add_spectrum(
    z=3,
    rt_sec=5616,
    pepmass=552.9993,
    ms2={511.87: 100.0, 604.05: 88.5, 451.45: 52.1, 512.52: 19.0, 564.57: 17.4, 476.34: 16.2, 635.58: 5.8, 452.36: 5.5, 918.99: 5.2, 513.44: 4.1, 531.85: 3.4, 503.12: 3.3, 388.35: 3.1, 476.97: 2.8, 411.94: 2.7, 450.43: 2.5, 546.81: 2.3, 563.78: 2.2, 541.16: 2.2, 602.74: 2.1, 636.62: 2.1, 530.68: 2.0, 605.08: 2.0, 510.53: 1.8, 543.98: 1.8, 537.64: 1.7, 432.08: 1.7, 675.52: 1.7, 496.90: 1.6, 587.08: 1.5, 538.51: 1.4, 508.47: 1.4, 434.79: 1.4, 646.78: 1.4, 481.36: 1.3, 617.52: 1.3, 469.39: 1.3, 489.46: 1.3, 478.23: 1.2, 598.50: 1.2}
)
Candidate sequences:
#1 [+304.2071]-IQEFEAALK[+304.2071] (confidence 0.60)
#2 [+304.2071]-LQEFEAAIK[+304.2071] (confidence 0.40)
The I/L forms fit the peaks equally well.
Assignments for the first candidate:
y1 +K[+304.2071]: 451.45
y2 +L: 564.57
y3 +A: 635.58
b4++: 411.94
b5++ +E: 476.34
b6++ +A: 511.87
b8++ +AL: 604.05
b6-H2O++: 503.12
y1 isotope: 452.36
y3 isotope: 636.62

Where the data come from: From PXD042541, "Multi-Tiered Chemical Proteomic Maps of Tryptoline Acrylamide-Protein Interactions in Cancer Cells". Organism: Homo sapiens. Sample details: strain: Ramos; material: cells. The protein sample was treated with trypsin for digestion. Fragmentation mode: CID. Fragment tolerance: 0.5 m/z.